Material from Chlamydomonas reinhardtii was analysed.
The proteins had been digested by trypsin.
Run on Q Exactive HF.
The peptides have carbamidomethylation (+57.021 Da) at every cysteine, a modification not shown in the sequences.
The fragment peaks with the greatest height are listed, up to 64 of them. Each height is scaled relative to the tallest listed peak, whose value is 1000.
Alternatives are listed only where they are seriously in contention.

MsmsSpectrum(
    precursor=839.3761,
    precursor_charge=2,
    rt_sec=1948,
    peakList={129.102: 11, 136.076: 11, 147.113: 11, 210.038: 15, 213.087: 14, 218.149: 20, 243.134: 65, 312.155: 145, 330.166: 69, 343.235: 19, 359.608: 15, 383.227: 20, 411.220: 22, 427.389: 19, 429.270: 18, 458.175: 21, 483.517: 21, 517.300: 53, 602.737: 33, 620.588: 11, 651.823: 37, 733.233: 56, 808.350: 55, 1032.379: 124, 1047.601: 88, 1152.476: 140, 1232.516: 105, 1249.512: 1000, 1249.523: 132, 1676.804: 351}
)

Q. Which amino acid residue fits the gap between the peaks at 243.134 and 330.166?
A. A difference of 87.032 is observed; it matches serine (S), residue mass 87.032.

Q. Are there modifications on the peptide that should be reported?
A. Negative.

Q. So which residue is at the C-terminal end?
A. Lysine, symbol K.

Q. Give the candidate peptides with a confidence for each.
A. LESVPDMNCDALDAK (0.99)

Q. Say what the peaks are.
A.
129.102 → y1-18
147.113 → y1
218.149 → y2
243.134 → b2
312.155 → b3-18
330.166 → b3
411.220 → b4-18
458.175 → int. PDMN
517.300 → y5
733.233 → int. PDMNCD
1152.476 → y10
1249.523 → y11

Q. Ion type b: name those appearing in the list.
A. b2 and b3.

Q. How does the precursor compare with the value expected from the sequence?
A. m/z (calc) = 839.3766; error = -0.6 ppm.